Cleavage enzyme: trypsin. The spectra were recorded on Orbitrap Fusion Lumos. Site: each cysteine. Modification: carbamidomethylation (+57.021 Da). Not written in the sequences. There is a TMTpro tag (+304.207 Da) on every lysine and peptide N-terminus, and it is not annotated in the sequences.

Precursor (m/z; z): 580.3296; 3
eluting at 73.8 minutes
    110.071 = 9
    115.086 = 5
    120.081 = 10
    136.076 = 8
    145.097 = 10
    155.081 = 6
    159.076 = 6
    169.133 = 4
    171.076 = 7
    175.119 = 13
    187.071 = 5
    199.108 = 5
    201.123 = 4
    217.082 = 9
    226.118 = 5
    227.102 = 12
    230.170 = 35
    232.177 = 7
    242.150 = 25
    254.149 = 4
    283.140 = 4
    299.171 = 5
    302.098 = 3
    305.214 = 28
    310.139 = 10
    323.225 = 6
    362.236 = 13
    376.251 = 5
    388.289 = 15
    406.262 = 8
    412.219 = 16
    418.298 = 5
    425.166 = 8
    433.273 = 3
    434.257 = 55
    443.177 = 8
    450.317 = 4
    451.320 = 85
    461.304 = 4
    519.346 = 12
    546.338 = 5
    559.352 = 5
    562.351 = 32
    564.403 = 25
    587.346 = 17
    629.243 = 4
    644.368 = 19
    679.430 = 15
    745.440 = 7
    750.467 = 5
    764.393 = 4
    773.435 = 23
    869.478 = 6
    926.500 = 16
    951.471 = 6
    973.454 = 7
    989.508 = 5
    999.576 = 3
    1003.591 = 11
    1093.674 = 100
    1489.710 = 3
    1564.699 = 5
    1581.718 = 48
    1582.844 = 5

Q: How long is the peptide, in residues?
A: Peptide length = 10 residues.

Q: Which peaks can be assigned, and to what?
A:
451.320 → y1
564.403 → y2
679.430 → y3
750.467 → y4
434.257 → b1
773.435 → b4
989.508 → b6
406.262 → a1
519.346 → a2
745.440 → a4
302.098 → int DAD
443.177 → int PETD
629.243 → int PETDAD
305.214 → cleaved tag

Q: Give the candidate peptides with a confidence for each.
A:
1) ELPETDADLK (very high, 99%)

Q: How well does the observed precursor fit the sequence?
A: By calculation the m/z is 580.3288, which means an error of +1.4 ppm.